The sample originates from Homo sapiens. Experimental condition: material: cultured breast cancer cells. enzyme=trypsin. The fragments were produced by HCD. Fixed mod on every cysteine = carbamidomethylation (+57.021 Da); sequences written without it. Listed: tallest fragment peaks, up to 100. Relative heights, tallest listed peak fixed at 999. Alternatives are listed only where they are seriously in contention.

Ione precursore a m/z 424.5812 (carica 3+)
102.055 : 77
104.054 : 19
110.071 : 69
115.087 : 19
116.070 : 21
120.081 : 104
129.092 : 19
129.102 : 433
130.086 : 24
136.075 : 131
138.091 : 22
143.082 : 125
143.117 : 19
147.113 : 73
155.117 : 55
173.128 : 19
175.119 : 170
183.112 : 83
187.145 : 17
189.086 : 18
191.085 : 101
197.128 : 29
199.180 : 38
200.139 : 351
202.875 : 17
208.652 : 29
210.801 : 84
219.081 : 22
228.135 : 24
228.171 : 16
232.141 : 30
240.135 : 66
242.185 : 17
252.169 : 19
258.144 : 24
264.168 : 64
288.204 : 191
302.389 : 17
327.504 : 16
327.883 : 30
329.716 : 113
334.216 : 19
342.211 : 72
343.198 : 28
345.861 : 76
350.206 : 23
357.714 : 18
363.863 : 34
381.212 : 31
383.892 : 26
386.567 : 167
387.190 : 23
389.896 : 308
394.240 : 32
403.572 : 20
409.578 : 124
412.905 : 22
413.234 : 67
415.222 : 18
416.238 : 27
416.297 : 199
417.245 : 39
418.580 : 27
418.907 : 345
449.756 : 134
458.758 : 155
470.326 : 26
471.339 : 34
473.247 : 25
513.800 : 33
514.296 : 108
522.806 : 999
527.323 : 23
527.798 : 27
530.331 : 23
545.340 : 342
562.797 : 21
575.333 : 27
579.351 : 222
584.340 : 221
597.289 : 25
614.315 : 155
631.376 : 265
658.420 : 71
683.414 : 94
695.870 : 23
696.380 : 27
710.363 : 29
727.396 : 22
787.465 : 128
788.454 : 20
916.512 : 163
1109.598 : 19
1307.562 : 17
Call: NLKEEIEKLR
P(correct): 0.99
Error: -2.1 ppm
Matched intensity: 56%
Bonds covered: 9 of 9
From protein: Serine/threonine-protein kinase MRCK alpha (CDC42BPA, Q5VT25)
Residues: 491-500
Species: Homo sapiens
Order taken from the database: none
Peak identities:
102.06 → imm(E)
175.12 → y1
200.14 → a2
208.65 → y3²⁺
228.14 → b2
240.14 → int. KE-H2O
242.19 → int. LK
258.14 → int. KE
264.17 → y4-H2O²⁺
288.20 → y2
329.72 → y5²⁺
386.57 → y9³⁺
387.19 → int. KEE
394.24 → y6²⁺
416.30 → y3
418.58 → precursor-H2O³⁺
418.91 → precursor-NH3³⁺
449.76 → y7-H2O²⁺
458.76 → y7²⁺
513.80 → y8-H2O²⁺
514.30 → y8-NH3²⁺
522.81 → y8²⁺
527.32 → y4-H2O
545.34 → y4
579.35 → y9²⁺
597.29 → b5-NH3
614.32 → b5
658.42 → y5
710.36 → b6-NH3
727.40 → b6
787.47 → y6
916.51 → y7